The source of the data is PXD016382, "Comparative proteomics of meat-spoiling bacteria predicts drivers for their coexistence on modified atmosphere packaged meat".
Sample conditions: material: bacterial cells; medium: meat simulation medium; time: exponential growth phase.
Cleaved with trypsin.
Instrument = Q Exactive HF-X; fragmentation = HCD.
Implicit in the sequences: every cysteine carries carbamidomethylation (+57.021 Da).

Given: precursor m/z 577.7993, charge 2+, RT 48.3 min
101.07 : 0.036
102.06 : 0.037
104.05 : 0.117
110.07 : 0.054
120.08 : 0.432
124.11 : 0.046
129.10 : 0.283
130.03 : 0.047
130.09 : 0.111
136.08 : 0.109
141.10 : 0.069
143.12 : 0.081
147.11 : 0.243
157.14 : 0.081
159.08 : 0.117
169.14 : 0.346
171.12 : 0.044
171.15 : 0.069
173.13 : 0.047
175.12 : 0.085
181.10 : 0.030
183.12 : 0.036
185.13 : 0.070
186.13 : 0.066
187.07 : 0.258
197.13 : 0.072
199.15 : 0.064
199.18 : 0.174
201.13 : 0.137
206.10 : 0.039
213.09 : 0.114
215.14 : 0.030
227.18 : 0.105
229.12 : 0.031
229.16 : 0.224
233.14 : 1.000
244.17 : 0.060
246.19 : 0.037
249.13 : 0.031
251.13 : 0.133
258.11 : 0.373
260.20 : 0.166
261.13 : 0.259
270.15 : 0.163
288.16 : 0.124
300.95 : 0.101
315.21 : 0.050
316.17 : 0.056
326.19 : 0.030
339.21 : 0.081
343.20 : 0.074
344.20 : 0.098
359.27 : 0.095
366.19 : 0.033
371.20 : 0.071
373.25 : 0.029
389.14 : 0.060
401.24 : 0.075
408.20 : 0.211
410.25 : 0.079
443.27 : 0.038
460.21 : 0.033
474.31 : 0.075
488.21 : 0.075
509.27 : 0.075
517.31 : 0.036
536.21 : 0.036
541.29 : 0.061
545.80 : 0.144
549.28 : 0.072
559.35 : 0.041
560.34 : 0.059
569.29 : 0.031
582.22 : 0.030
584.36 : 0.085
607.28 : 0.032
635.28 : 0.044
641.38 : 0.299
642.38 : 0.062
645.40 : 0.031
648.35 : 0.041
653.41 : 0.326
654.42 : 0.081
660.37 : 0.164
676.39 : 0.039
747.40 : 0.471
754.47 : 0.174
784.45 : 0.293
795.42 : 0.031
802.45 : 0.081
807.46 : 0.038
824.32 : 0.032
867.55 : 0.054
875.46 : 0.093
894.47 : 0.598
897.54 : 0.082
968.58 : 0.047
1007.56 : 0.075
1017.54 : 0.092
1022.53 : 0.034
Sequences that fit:
* M(ox)LFSGEDVLK | 98%
Modifications: oxidation on M1; Calculated monoisotopic mass: 1153.5689 Da; Share of listed intensity explained: 40%; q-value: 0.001; Source protein: ABC-F family ATPase (CKN69_04110, A0A2R7ZUQ6); Residues: 427-436; Protein's organism: Carnobacterium divergens; Neutral mass: 1153.584 Da
Fragment annotation: a2 at 233.14, y8 at 894.47, y7 at 747.40, Imm-F at 120.08, y1-H2O at 129.10, b2 at 261.13, y1 at 147.11, b3 at 408.20, y2 at 260.20, y6 at 660.37, prec-CH4SO^2 at 545.80, Imm-M at 104.05, y1-NH3 at 130.09, b3-CH4SO at 344.20, y3 at 359.27, y9 at 1007.56, b2-CH4SO at 197.13, Imm-E at 102.06, prec-NH3^2 at 569.29